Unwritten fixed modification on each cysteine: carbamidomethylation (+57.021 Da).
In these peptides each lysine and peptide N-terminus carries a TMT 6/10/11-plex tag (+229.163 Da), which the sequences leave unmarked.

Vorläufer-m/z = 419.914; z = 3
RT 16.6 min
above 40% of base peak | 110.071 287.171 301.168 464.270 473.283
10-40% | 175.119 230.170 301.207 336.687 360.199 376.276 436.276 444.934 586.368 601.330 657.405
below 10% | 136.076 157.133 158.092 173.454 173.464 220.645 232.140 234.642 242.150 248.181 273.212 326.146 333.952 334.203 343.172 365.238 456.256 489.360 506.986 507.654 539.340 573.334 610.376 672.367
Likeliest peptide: AYHAILQGR
Probability correct: 99%
PTMs: only the fixed ones; Formula: C54[13C]4H93N16[15N]O14; Bonds covered: 8 of 8; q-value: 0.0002; Order not fixed by the main ion series: none
Fragment matches: b2 464.270, immonium H 110.071, b3^2 301.168, y4 473.283, y5 586.368, y6 657.405, b1 301.207, cleaved tag 230.170, b3 601.330, a2 436.276, y3 360.199, b4^2 336.687, y1 175.119, b4 672.367, y3-17 343.172, a3 573.334, internal LQ 242.150, y2 232.140, a1 273.212, immonium Y 136.076, y1-17 158.092, y4-17 456.256

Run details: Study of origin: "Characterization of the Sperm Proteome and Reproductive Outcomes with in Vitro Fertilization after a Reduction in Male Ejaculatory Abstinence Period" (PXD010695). The sample was obtained from Homo sapiens. The sample: material: sperm from semen; clinical group: normal. Peptides were produced with trypsin as the protease. Run on Orbitrap Fusion, fragmented with HCD.